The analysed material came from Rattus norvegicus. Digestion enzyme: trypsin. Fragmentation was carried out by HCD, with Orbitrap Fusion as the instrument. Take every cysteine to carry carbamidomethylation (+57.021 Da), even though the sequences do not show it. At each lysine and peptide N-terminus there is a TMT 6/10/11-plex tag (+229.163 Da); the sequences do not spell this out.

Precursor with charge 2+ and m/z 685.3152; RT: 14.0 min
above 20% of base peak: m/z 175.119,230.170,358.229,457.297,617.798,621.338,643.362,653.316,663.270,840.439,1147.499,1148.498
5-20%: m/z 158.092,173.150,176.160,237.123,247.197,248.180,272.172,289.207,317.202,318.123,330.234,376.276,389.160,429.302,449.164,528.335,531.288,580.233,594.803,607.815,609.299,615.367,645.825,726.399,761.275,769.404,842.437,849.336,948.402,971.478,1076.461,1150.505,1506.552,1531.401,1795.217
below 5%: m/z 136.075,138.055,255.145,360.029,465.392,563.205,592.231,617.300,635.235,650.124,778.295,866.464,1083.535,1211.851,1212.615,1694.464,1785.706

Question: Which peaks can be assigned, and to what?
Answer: 175.119 = y1, 580.233 = y4, 358.229 = b1, 457.297 = b2, 528.335 = b3, 643.362 = b4, 158.092 = y1-NH3, 318.123 = y2-NH3, 449.164 = y3-NH3, 563.205 = y4-NH3, 663.270 = y5-CH4SO, 778.295 = y6-CH4SO, 849.336 = y7-CH4SO, 948.402 = y8-CH4SO, 726.399 = b5-CH4SO, 840.439 = b6-CH4SO, 971.478 = b7-CH4SO, 330.234 = a1, 429.302 = a2, 615.367 = a4, 653.316 = p-CH4SO(2+), 230.170 = intact tag

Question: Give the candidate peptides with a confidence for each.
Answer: QVADM[Oxidation]NMCR, almost certain